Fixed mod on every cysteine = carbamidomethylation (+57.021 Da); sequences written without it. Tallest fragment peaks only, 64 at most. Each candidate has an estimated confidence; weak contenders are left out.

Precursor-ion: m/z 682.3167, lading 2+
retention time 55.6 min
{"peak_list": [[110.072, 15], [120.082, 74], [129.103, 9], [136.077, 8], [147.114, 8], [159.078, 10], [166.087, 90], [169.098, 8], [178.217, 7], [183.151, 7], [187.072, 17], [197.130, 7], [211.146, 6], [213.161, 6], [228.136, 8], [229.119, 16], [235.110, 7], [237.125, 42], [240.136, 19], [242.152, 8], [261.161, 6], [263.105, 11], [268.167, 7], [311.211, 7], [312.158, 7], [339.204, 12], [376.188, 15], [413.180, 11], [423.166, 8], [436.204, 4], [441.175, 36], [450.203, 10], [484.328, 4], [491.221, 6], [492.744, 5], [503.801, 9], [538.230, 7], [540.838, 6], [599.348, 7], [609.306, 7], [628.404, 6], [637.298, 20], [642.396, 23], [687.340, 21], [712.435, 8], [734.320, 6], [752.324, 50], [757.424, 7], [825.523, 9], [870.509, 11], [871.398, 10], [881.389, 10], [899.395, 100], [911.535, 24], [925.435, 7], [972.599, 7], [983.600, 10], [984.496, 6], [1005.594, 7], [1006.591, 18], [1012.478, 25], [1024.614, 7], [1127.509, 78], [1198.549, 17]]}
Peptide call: DSTHPVDFLDAF (prob. 99%)
Theoretical neutral mass: 1362.6092 Da
Matched intensity: 71%
Cleavage: one end was not made by the enzyme
Residues the ladder does not order: D1-H4
Ions assigned: b8 899.395 | y1 166.087 | b10 1127.509 | immonium F 120.082 | b7 752.324 | y2 237.125 | b4 441.175 | b9 1012.478 | internal PVDFLD 687.340 | b6 637.298 | b11 1198.549 | internal DA 187.072 | internal LD 229.119 | internal DFL 376.188 | immonium H 110.072 | a4 413.180 | internal DF 263.105 | a8 871.398 | b8-H2O 881.389 | internal DA-CO 159.078 | b8++ 450.203 | b4-H2O 423.166 | internal DF-CO 235.110 | a6 609.306 | internal PVD 312.158 | internal PV 197.130 | b5 538.230 | a9 984.496 | b7-H2O 734.320 | internal FL 261.161 | internal DFLD 491.221

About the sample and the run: Conditions of this sample: run type: standard; material: synthetic tryptic peptide pool. Recorded with HCD fragmentation (instrument: Orbitrap Fusion ETD). The sample consists of synthetic peptides.